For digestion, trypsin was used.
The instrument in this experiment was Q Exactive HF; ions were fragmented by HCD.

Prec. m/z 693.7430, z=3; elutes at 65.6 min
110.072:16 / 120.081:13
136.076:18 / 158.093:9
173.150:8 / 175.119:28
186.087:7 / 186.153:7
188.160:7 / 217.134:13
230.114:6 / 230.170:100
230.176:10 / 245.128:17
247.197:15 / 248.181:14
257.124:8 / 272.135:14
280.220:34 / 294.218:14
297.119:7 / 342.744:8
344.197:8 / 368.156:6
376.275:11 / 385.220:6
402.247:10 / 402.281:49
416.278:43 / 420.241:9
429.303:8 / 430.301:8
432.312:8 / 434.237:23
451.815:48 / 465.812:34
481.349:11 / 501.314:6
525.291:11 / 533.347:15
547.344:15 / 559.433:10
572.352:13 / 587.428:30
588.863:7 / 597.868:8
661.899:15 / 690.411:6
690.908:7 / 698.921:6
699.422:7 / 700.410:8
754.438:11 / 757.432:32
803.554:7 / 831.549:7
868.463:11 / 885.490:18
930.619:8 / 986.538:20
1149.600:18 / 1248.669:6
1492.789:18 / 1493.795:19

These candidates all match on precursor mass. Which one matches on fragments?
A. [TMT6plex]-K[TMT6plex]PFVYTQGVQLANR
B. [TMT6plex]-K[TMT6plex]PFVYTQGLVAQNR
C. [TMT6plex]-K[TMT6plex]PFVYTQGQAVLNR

[TMT6plex]-K[TMT6plex]PFVYTQGQAVLNR (C).

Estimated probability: 99%
Fragment assignments: 120.081 (F immonium) | 136.076 (Y immonium) | 158.093 (y1-NH3) | 175.119 (y1) | 186.087 (int(QG)) | 217.134 (int(PF-CO)) | 230.114 (int(TQ)) | 230.170 (whole tag) | 245.128 (int(PF)) | 257.124 (int(GQA)) | 272.135 (y2-NH3) | 294.218 (b1(2+)) | 342.744 (b2(2+)) | 344.197 (int(PFV)) | 385.220 (y3-NH3) | 402.247 (y3) | 416.278 (b3(2+)) | 465.812 (b4(2+)) | 501.314 (y4) | 547.344 (b5(2+)) | 559.433 (a1) | 572.352 (y5) | 587.428 (b1) | 588.863 (b6-H2O(2+)) | 597.868 (b6(2+)) | 661.899 (b7(2+)) | 690.411 (b8(2+)) | 690.908 (b8(2+) 13C) | 700.410 (y6) | 754.438 (b9(2+)) | 757.432 (y7) | 803.554 (a3) | 831.549 (b3) | 868.463 (y8-NH3) | 885.490 (y8) | 930.619 (b4) | 986.538 (y9) | 1149.600 (y10) | 1248.669 (y11) | 1492.789 (y13) | 1493.795 (y13 13C)